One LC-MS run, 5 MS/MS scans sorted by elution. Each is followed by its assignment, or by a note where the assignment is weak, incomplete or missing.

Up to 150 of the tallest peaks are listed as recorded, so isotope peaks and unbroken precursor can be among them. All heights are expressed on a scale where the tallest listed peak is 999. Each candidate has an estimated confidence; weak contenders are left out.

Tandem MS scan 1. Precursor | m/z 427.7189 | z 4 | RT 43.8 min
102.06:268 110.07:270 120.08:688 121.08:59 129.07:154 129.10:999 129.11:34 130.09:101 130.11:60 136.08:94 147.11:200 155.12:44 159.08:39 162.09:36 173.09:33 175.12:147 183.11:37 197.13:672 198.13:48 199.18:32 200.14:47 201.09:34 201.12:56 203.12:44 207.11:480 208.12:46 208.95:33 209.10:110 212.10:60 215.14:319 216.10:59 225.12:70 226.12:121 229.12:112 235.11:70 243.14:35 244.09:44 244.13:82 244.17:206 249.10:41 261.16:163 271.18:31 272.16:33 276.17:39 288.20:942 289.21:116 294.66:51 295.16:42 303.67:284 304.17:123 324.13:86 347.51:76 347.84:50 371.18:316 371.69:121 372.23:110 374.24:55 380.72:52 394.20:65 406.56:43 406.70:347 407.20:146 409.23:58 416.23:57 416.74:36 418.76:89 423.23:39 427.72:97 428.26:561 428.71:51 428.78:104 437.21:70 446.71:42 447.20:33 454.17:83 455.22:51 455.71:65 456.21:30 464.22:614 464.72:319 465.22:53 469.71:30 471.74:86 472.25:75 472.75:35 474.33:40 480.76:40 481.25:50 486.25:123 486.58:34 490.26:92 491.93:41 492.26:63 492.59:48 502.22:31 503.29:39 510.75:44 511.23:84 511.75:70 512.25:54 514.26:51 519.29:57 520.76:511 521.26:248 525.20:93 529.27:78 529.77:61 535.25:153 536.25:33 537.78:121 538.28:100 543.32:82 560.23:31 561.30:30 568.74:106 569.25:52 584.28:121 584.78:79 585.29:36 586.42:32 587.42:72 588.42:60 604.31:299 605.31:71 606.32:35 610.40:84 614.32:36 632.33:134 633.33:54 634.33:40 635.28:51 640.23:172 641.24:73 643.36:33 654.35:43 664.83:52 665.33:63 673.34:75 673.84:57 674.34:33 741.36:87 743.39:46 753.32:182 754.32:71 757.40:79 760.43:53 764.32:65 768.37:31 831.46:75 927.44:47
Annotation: 147.11 [y1+]; 261.16 [y2+]; 374.24 [y3+]; 503.29 [y4+]; 632.33 [y5+]; 760.43 [y6+]; 380.72 [y6++]; 831.46 [y7+]; 416.23 [y7++]; 480.76 [y8++]; 537.78 [y9++]; 673.34 [y12++]; 491.93 [y13+++]; 235.11 [b2+]; 535.25 [b5+]; 129.10 [y1-H2O+]; 130.09 [y1-NH3+]; 244.13 [y2-NH3+]; 486.25 [y4-NH3+]; 243.14 [y4-H2O++]; 614.32 [y5-H2O+]; 743.39 [y6-NH3+]; 471.74 [y8-H2O++]; 529.27 [y9-NH3++]; 664.83 [y12-NH3++]; 207.11 [a2+]; 102.06 [Imm-E]; 120.08 [Imm-F]; 121.08 [Imm-F iso1]; 130.11 [y1-H2O+ iso1]; 208.12 [a2+ iso1]; 416.74 [y7++ iso1]; 492.26 [y13+++ iso1]; 492.59 [y13+++ iso2]; 529.77 [y9-NH3++ iso1]; 536.25 [b5+ iso1]; 538.28 [y9++ iso1]; 633.33 [y5+ iso1]; 665.33 [y12-NH3++ iso1]; 673.84 [y12++ iso1]; 674.34 [y12++ iso2]
Top candidate: SFKDGVNEAKEEINK, probability 0.99
Mods: none
Bond coverage: 12 of 14
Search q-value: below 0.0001
Residues the ladder does not order: S1-F2, D4-G5

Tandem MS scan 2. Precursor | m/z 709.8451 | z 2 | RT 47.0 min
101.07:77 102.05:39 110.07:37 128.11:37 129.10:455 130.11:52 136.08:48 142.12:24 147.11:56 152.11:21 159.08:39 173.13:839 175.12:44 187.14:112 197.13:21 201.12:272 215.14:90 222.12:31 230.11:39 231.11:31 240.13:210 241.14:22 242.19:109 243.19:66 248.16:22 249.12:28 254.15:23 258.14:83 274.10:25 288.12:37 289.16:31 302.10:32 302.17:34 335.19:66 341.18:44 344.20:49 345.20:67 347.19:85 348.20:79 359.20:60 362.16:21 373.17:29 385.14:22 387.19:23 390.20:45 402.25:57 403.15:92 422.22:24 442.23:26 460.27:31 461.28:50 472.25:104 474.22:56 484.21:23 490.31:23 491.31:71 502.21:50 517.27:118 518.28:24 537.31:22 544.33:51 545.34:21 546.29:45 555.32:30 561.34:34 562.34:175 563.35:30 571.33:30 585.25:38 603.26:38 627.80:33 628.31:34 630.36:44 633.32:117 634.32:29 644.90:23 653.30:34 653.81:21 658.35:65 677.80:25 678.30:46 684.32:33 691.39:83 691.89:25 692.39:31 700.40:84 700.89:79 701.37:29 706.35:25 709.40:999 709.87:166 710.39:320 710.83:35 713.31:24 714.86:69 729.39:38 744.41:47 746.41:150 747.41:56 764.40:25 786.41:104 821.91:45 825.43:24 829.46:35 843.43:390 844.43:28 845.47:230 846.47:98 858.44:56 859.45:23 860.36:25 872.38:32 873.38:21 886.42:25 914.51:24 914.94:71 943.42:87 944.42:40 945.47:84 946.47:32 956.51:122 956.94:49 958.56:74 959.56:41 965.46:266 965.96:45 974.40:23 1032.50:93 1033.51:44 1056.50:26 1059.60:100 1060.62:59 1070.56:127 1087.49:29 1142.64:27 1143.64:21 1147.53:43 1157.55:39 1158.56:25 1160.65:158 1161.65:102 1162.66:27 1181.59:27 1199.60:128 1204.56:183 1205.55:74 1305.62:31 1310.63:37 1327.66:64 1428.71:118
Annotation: 175.12 [y1+]; 289.16 [y2+]; 402.25 [y3+]; 517.27 [y4+]; 630.36 [y5+]; 858.44 [y7+]; 945.47 [y8+]; 1032.50 [y9+]; 1147.53 [y10+]; 1204.56 [y11+]; 653.30 [y12++]; 215.14 [b2+]; 387.19 [b4+]; 474.22 [b5+]; 197.13 [b2-H2O+]; 254.15 [b3-H2O+]; 187.14 [a2+]; 518.28 [y4+ iso1]; 653.81 [y12++ iso1]; 859.45 [y7+ iso1]; 946.47 [y8+ iso1]; 1033.51 [y9+ iso1]; 1205.55 [y11+ iso1]
Top candidate: LTGDSSNNIDLNR, probability 0.90
Mods: none
Bond coverage: 11 of 12
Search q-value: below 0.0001
Residues the ladder does not order: none
Likely also present: TVTGEDVTQENLGGASVHSTK/3 at m/z 710.68, with 147.11 [y1+]; 201.12 [b2+]; 248.16 [y2+]; 302.17 [b3+]; 335.19 [y3+]; 472.25 [y4+]; 603.26 [b6+]; 658.35 [y6+]; 729.39 [y7+]; 786.41 [y8+]; 843.43 [y9+]; 1070.56 [y11+]; 1199.60 [y12+]; 1327.66 [y13+]; 1428.71 [y14+]

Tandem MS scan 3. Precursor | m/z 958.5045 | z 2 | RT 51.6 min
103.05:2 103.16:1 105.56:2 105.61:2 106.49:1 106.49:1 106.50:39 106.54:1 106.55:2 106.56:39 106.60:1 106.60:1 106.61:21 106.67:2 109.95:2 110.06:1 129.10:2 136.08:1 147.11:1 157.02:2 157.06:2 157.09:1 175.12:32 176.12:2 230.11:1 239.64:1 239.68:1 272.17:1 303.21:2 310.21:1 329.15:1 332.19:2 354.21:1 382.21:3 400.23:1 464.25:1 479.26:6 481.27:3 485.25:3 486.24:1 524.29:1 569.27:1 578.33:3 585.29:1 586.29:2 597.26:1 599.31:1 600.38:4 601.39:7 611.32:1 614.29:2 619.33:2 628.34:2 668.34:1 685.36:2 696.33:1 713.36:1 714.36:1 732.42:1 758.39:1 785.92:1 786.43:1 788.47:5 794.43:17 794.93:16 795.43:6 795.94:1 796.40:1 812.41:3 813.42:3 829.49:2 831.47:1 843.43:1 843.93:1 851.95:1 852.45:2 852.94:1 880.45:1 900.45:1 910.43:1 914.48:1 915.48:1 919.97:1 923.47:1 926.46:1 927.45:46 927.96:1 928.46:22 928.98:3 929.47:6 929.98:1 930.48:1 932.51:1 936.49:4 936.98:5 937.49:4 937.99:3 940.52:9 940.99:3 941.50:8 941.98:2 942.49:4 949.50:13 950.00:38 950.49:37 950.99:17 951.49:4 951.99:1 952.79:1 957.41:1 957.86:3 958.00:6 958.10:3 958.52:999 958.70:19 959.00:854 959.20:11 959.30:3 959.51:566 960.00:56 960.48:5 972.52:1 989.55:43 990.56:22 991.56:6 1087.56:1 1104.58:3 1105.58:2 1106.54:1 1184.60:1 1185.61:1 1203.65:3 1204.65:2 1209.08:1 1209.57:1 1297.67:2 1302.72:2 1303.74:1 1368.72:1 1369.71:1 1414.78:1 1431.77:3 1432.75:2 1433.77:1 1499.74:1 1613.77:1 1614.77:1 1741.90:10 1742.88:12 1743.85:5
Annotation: 175.12 [y1+]; 303.21 [y2+]; 619.33 [y5+]; 732.42 [y6+]; 831.47 [y7+]; 989.55 [y9+]; 1104.58 [y10+]; 1203.65 [y11+]; 1302.72 [y12+]; 1431.77 [y13+]; 794.43 [y14++]; 851.95 [y15++]; 329.15 [b3+]; 485.25 [b4+]; 614.29 [b5+]; 713.36 [b6+]; 812.41 [b7+]; 927.45 [b8+]; 1184.60 [b11+]; 1297.67 [b12+]; 1368.72 [b13+]; 1499.74 [b14+]; 1613.77 [b15+]; 1741.90 [b16+]; 400.23 [y3-NH3+]; 972.52 [y9-NH3+]; 1087.56 [y10-NH3+]; 785.92 [y14-NH3++]; 843.43 [y15-NH3++]; 900.45 [y16-NH3++]; 597.26 [b5-NH3+]; 696.33 [b6-NH3+]; 910.43 [b8-NH3+]; 586.29 [a5+]; 685.36 [a6+]; 949.50 [precursor-H2O++]; 950.00 [precursor-NH3++]; 176.12 [y1+ iso1]; 714.36 [b6+ iso1]; 786.43 [y14-NH3++ iso1]; 794.93 [y14++ iso1]; 795.43 [y14++ iso2]; 795.94 [y14++ iso3]; 813.42 [b7+ iso1]; 843.93 [y15-NH3++ iso1]; 852.45 [y15++ iso1]; 852.94 [y15++ iso2]; 928.46 [b8+ iso1]; 929.47 [b8+ iso2]; 950.49 [precursor-NH3++ iso1]; 950.99 [precursor-NH3++ iso2]; 951.49 [precursor-NH3++ iso3]; 990.56 [y9+ iso1]; 991.56 [y9+ iso2]; 1105.58 [y10+ iso1]; 1185.61 [b11+ iso1]; 1204.65 [y11+ iso1]; 1369.71 [b13+ iso1]; 1614.77 [b15+ iso1]
Top candidate: VNDREVVDGTVIAMNKR, probability 0.99
Mods: none
Bond coverage: 14 of 16
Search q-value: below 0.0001
Residues the ladder does not order: V1-N2, G9-T10

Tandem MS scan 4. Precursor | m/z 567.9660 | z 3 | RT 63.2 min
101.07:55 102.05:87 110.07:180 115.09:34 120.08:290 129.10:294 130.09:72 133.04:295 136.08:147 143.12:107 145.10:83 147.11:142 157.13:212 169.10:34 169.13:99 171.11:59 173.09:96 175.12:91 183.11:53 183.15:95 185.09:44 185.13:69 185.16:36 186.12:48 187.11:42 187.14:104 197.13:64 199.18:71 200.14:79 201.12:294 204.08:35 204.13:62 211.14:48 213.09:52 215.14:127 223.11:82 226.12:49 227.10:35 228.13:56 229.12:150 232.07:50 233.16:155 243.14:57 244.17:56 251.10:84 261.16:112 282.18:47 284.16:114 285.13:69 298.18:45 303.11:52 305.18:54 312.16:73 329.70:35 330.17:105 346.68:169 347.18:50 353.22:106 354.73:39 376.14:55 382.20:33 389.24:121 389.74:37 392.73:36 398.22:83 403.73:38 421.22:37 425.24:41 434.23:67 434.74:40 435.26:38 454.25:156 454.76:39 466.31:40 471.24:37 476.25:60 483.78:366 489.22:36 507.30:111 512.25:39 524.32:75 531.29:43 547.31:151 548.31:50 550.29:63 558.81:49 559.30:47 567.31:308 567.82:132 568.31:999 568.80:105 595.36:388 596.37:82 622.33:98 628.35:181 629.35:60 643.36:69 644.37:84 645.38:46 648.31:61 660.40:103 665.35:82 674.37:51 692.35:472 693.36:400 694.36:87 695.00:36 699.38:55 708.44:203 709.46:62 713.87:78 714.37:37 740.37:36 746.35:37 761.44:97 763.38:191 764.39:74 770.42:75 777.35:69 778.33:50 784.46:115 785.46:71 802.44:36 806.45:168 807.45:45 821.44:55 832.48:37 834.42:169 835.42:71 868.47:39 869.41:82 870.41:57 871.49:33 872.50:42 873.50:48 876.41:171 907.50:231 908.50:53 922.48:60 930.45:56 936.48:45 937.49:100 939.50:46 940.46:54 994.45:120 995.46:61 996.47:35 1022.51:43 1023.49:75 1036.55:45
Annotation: 147.11 [y1+]; 204.13 [y2+]; 692.35 [y6+]; 346.68 [y6++]; 763.38 [y7+]; 382.20 [y7++]; 834.42 [y8+]; 994.45 [y9+]; 524.32 [b5+]; 595.36 [b6+]; 298.18 [b6++]; 708.44 [b7+]; 354.73 [b7++]; 868.47 [b8+]; 434.74 [b8++]; 939.50 [b9+]; 129.10 [y1-H2O+]; 130.09 [y1-NH3+]; 186.12 [y2-H2O+]; 187.11 [y2-NH3+]; 628.35 [y6-CH4SO+]; 699.38 [y7-CH4SO+]; 770.42 [y8-CH4SO+]; 930.45 [y9-CH4SO+]; 489.22 [y9-NH3++]; 226.12 [b2-NH3+]; 922.48 [b9-NH3+]; 282.18 [PIA internal]; 303.11 [C(+57.02)AA internal]; 353.22 [PIAA internal]; 376.14 [PM(+15.99)M internal]; 133.04 [Imm-C(cam)]; 347.18 [y6++ iso1]; 596.37 [b6+ iso1]; 629.35 [y6-CH4SO+ iso1]; 764.39 [y7+ iso1]; 835.42 [y8+ iso1]; 995.46 [y9+ iso1]; 996.47 [y9+ iso2]
Top candidate: NKPIAAIC(+57.02)AAPM(+15.99)MLGK, probability 0.55; NKPIAAIC(+57.02)AAPMM(+15.99)LGK, probability 0.45

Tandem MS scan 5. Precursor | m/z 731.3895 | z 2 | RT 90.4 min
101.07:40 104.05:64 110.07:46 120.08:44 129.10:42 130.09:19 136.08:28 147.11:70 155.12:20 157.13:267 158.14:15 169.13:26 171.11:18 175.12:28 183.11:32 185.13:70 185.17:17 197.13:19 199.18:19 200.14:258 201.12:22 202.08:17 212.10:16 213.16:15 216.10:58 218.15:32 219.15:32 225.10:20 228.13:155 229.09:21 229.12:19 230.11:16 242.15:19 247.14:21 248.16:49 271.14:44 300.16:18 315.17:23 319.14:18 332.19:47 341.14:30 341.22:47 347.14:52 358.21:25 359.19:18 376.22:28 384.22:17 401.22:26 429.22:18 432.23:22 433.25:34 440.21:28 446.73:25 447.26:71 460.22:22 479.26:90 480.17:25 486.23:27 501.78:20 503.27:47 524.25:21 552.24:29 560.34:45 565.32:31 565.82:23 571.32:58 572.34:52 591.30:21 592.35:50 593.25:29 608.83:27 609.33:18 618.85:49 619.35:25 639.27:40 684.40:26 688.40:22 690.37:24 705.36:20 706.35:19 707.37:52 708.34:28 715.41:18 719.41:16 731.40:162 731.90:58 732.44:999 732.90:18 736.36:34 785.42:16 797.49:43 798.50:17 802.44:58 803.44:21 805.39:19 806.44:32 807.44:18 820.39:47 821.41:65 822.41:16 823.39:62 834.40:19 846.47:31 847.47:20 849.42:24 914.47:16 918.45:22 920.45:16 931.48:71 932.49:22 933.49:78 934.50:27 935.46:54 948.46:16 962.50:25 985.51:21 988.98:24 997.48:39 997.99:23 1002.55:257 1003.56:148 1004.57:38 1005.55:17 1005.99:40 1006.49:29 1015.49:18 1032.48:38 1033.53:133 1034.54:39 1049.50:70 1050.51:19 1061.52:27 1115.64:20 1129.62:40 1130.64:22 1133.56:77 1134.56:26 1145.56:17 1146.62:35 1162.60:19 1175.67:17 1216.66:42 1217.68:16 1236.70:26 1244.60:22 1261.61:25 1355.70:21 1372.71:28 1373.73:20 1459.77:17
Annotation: 147.11 [y1+]; 572.34 [y5+]; 719.41 [y6+]; 806.44 [y7+]; 1002.55 [y9+]; 501.78 [y9++]; 1115.64 [y10+]; 216.10 [b3+]; 347.14 [b4+]; 460.22 [b5+]; 129.10 [y1-H2O+]; 130.09 [y1-NH3+]; 319.14 [a4+]; 432.23 [a5+]; 101.07 [Imm-Q]; 104.05 [Imm-M]; 120.08 [Imm-F]; 807.44 [y7+ iso1]; 1003.56 [y9+ iso1]; 1004.57 [y9+ iso2]
Top candidate: SAGMLPVSFPSLQK, probability 0.90
Mods: none
Bond coverage: 7 of 13
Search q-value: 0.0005
Residues the ladder does not order: S1-G3, P6-V7, P10-Q13
Likely also present: AIDDALHSPLLNNNDIFNAK/3 at m/z 732.37, with 185.13 [b2+]; 218.15 [y2+]; 300.16 [b3+]; 332.19 [y3+]; 479.26 [y4+]; 592.35 [y5+]; 707.37 [y6+]; 736.36 [b7+]; 821.41 [y7+]; 823.39 [b8+]; 920.45 [b9+]; 935.46 [y8+]; 1033.53 [b10+]; 1049.50 [y9+]; 1146.62 [b11+]

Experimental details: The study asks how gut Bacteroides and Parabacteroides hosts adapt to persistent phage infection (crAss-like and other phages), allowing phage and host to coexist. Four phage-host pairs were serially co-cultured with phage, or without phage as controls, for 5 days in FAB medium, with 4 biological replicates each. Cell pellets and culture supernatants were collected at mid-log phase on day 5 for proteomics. Protease: trypsin. Run on Orbitrap Exploris 480, fragmented with HCD.